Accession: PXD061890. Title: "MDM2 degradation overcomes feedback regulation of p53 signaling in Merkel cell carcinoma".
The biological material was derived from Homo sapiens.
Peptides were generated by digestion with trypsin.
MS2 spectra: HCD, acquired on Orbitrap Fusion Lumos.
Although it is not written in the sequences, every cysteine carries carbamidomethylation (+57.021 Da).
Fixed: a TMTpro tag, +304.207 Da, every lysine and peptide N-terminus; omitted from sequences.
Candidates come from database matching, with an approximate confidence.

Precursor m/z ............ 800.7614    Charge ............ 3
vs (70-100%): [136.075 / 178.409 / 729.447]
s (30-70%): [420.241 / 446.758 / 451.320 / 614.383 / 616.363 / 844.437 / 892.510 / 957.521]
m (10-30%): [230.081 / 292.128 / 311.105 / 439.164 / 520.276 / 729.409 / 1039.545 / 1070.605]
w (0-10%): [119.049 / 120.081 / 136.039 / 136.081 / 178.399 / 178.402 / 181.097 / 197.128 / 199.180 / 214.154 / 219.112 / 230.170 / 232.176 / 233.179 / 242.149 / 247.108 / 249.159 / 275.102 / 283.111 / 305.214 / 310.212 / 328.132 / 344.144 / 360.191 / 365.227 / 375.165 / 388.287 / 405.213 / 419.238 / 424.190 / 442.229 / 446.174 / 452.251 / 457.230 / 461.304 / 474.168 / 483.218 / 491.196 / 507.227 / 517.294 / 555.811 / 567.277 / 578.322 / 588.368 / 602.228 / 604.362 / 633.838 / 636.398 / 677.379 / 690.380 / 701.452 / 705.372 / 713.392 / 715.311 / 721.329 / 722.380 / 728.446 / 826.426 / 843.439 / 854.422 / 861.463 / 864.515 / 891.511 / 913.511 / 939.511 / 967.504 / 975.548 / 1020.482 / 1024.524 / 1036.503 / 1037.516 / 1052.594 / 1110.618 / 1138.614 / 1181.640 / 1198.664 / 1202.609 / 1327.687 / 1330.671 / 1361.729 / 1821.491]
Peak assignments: y1 = 451.320 | y2 = 614.383 | y3 = 729.409 | y4 = 844.437 | y5 = 957.521 | y6 = 1070.605 | y7 = 1198.664 | y8 = 1361.729 | b1 = 420.241 | b2 = 517.294 | b3 = 616.363 | b4 = 729.447 | b5 = 892.510 | b6 = 1039.545 | b7 = 1202.609 | b8 = 1330.671 | y4-H2O = 826.426 | y5-H2O = 939.511 | y6-H2O = 1052.594 | y7-NH3 = 1181.640 | b6-CH4SO = 975.548 | b7-CH4SO = 1138.614 | a3 = 588.368 | a4 = 701.452 | a5 = 864.515 | internal-PV = 197.128 | internal-QL-CO = 214.154 | internal-QL = 242.149 | internal-YM[Oxidation]-CO = 283.111 | internal-YQ = 292.128 | internal-PVL = 310.212 | internal-YM[Oxidation] = 311.105 | internal-LDD = 344.144 | internal-YQL = 405.213 | internal-LYM[Oxidation] = 424.190 | internal-M[Oxidation]YQ = 439.164 | internal-LLDD = 457.230 | internal-YM[Oxidation]Y = 474.168 | internal-YM[Oxidation]YQ = 602.228 | imm. Y = 136.075 | cleaved tag = 305.214
Candidates, best first:
  DPVLYM[Oxidation]YQLLDDYK: 99%
Chemical formula: C99[13C]14H172N18[15N]4O32S | Theoretical neutral mass: 2399.2580 Da | Precursor error: +1.8 ppm | Share of listed intensity explained: 70% | Cleavages seen: 13 of 13 | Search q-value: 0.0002 | Measured neutral mass: 2399.262 Da